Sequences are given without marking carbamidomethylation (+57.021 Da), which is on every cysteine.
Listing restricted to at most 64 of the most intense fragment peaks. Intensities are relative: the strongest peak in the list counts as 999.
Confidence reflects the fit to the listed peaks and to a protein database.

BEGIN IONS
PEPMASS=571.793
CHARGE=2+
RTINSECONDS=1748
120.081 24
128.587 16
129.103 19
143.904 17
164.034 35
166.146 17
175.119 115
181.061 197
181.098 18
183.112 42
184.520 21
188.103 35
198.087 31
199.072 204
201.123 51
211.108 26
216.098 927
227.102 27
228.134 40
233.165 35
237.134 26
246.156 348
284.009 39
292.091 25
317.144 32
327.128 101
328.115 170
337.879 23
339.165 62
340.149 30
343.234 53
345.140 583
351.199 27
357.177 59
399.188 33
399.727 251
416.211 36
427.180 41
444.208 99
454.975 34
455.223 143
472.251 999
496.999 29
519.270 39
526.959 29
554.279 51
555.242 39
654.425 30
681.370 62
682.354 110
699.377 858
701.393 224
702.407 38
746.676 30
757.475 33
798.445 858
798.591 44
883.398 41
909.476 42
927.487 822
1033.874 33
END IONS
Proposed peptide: SQEVQVPEAR
Probability: 99%
Alternative assignments: none found
Chemical formula: C47H79N15O18; Share of listed intensity explained: 84%; From protein: Ribonucleoside-diphosphate reductase subunit M2 B (RRM2B, Q7LG56); Location: 112-121; Protein's organism: Homo sapiens; Measured neutral mass: 1141.571 Da; Order taken from the database: S1-Q2, Q5-V6, P7-E8
Peak annotations: 472.251 y4, 216.098 b2, 699.377 y6, 798.445 y7, 927.487 y8, 345.140 b3, 246.156 y2, 399.727 y7++, 199.072 b2-NH3, 328.115 b3-NH3, 455.223 y4-NH3, 175.119 y1, 682.354 y6-NH3, 327.128 b3-H2O, 444.208 b4, 339.165 internal QEV-H2O, 681.370 y6-H2O, 357.177 internal QEV, 909.476 y8-H2O, 427.180 b4-NH3, 228.134 internal VQ, 555.242 b5-NH3, 519.270 y9-H2O++, 416.211 a4, 188.103 a2, 317.144 a3, 198.087 b2-H2O, 227.102 internal PE

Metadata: Sample organism: Homo sapiens. These are HCD spectra.